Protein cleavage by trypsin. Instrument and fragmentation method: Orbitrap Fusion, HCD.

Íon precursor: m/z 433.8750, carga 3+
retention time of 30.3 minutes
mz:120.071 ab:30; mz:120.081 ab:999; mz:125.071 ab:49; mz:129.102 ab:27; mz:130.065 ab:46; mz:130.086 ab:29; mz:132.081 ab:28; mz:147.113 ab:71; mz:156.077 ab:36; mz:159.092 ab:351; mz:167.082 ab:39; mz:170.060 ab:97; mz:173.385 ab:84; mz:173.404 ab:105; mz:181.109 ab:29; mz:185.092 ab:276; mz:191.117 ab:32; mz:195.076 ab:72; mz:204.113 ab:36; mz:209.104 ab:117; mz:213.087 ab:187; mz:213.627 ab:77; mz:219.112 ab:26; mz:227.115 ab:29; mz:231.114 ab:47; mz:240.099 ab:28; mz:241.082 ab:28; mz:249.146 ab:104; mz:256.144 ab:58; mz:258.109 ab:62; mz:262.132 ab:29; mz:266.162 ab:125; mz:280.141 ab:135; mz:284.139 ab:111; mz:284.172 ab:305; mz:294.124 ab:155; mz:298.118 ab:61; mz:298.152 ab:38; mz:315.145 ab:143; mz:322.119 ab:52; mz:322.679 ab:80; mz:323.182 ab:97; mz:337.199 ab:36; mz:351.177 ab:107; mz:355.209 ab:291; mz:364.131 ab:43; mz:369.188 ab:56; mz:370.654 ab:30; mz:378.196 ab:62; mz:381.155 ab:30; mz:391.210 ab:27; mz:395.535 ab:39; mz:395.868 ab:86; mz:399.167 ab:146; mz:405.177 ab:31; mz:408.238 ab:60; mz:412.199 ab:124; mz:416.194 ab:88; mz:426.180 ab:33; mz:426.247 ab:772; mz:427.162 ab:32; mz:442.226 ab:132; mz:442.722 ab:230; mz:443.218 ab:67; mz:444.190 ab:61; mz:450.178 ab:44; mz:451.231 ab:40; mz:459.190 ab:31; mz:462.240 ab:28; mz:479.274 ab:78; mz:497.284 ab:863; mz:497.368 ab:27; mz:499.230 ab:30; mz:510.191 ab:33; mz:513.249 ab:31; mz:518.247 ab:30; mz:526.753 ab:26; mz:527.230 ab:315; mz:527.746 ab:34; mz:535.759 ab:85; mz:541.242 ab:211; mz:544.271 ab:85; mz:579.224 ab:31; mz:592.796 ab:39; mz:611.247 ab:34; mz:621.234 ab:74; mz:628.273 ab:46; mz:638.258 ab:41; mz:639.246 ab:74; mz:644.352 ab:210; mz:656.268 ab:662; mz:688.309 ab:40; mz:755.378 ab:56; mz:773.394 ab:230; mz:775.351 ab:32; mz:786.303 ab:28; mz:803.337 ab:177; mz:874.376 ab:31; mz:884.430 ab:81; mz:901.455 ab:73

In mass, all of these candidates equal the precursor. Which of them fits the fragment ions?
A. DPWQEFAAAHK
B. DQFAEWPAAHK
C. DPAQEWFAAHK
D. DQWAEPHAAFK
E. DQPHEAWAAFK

A; DPWQEFAAAHK.

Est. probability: 99%
Fragment matches: {"120.08": "imm. F", "129.10": "y1-H2O", "130.09": "y1-NH3", "147.11": "y1", "159.09": "imm. W", "181.11": "int AH-CO", "185.09": "a2", "191.12": "int FA-CO", "195.08": "b2-H2O", "209.10": "int AH", "213.09": "b2", "213.63": "y4^2", "219.11": "int FA", "240.10": "int QE-H2O", "249.15": "y5^2", "256.14": "int PW-CO", "258.11": "int QE", "266.16": "y2-H2O", "280.14": "int AAH", "284.14": "int PW", "284.17": "y2", "315.15": "int WQ", "322.68": "y6^2", "337.20": "y3-H2O", "351.18": "int AAAH", "355.21": "y3", "378.20": "y7-H2O^2", "381.16": "b3-H2O", "395.54": "y10^3", "399.17": "b3", "405.18": "int QEF", "408.24": "y4-H2O", "412.20": "int PWQ", "426.18": "int WQE-H2O", "426.25": "y4", "442.23": "y8-H2O^2", "442.72": "y8-NH3^2", "444.19": "int WQE", "451.23": "y8^2", "497.28": "y5", "499.23": "a4", "527.23": "b4", "535.76": "y9-NH3^2", "541.24": "int PWQE", "544.27": "y9^2", "592.80": "y10^2", "628.27": "a5", "638.26": "b5-H2O", "639.25": "b5-NH3", "644.35": "y6", "656.27": "b5", "688.31": "int PWQEF", "755.38": "y7-H2O", "773.39": "y7", "803.34": "b6", "874.38": "b7", "884.43": "y8-NH3", "901.46": "y8"}